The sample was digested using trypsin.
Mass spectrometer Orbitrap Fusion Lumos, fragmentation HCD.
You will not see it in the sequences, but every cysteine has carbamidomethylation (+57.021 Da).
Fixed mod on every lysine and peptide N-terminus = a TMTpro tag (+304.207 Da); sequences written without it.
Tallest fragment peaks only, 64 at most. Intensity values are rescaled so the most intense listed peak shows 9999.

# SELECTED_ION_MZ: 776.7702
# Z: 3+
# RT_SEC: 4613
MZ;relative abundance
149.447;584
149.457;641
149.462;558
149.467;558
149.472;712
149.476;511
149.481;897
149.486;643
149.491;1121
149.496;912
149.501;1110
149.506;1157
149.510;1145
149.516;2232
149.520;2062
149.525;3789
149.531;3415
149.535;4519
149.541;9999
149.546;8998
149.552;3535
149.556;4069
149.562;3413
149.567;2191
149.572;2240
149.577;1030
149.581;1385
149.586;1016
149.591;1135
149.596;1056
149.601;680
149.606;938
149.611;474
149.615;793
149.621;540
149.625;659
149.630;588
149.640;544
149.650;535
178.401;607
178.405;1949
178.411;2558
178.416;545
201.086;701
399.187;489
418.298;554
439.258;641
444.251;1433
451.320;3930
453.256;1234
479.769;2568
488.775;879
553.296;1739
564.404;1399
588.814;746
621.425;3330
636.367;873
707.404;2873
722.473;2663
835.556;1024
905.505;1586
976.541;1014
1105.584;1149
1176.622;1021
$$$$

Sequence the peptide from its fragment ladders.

The neutral mass is 2327.289 Da for the 3+ precursor at m/z 776.7702.

y-ion ladder, read starting at the C-terminus, from H2O plus a proton (19.018):
y1 451.320: +432.302 = K(+304.21)
y2 564.404: +113.084 = L/I
y3 621.425: +57.021 = G
y4 722.473: +101.048 = T
y5 835.556: +113.083 = L/I
Subtract the last y ion from the whole peptide (MH+): 1492.74 = a gap, left open

b ladder (N-terminus first), start = proton (1.007):
b1 418.298: +417.291 = L/I with the terminal +304.21
b 636.367: +218.069 = perhaps A + M(+15.99), or M + S (order unknown)
b 707.404: +71.037 = A
b 905.505: +198.101 = perhaps P + T (order unknown)
b 976.541: +71.036 = A
b 1105.584: +129.043 = E
b 1176.622: +71.038 = A

The complement of y 835.556 lies 317.13 from b 1176.622: perhaps M + W (order unknown)

The steps fix L[gap 218.069]A[gap 198.101]AEA[gap 317.13]LTGLK, where a mass stands for residues that they leave open. Read L as L or I.

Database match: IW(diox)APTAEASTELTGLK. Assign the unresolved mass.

Gap 218.069 -> W(diox) (218.069)
Gap 198.101 -> PT (198.100)
Gap 317.13 -> STE (317.122)
Peptide mass: 2327.287 Da (calculated).

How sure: 90%
Fragment ions:
b1+	418.298
y1+	451.320
y2+	564.404
y3+	621.425
b2+	636.367
b3+	707.404
y4+	722.473
y5+	835.556
b5+	905.505
b6+	976.541
b7+	1105.584
b8+	1176.622